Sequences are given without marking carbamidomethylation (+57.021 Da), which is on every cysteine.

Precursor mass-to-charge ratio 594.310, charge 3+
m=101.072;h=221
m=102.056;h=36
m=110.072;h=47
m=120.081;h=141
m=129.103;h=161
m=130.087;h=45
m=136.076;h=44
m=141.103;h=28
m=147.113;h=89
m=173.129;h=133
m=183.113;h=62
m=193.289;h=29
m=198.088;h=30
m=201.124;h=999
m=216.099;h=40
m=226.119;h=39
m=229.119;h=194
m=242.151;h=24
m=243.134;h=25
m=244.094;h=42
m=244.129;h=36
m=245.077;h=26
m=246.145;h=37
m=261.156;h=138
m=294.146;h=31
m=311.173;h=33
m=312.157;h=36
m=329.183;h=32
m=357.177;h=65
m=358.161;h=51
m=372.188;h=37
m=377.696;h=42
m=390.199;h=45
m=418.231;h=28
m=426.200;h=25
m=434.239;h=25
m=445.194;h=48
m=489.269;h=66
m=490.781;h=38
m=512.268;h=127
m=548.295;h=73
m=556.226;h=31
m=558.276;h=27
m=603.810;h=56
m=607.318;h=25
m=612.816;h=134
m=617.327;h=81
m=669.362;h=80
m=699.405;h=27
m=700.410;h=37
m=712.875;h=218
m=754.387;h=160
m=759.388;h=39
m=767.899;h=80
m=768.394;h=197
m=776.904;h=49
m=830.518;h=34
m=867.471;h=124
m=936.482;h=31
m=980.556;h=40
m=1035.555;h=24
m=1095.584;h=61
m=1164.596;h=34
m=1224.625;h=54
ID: DLQSLEDILHQVENK [very strong]
Elemental formula: C76H125N21O28 | Calculated monoisotopic mass: 1779.9003 Da | Intensity explained: 80% | Cleavages seen: 13 of 14 | Protein match: Fibrinogen gamma chain (FGG, P02679) | Precursor neutral mass: 1779.908 Da | Stretches of unproven order: D1-L2
Labelled peaks: 101.072 (Q immonium); 102.056 (E immonium); 110.072 (H immonium); 129.103 (y1-H2O); 130.087 (y1-NH3); 147.113 (y1); 198.088 (int QS-H2O); 201.124 (a2); 216.099 (int QS); 229.119 (b2); 242.151 (int LQ); 243.134 (int LE); 244.094 (int EN); 244.129 (y2-NH3); 245.077 (int ED); 261.156 (y2); 329.183 (a3); 357.177 (b3); 358.161 (int LED); 372.188 (y3-H2O); 377.696 (y6(2+)); 390.199 (y3); 426.200 (b4-H2O); 434.239 (y7(2+)); 445.194 (int SLED); 489.269 (y4); 490.781 (y8(2+)); 548.295 (y9(2+)); 603.810 (y10-H2O(2+)); 612.816 (y10(2+)); 617.327 (y5); 669.362 (y11(2+)); 712.875 (y12(2+)); 754.387 (y6); 767.899 (y13-H2O(2+)); 768.394 (y13-NH3(2+)); 776.904 (y13(2+)); 867.471 (y7); 980.556 (y8); 1095.584 (y9); 1164.596 (b10); 1224.625 (y10)

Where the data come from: Sample: Homo sapiens. Conditions of this sample: material: blood plasma; clinical group: obesity; extract: undepleted plasma digest. For digestion, trypsin was used. Fragmentation method: HCD.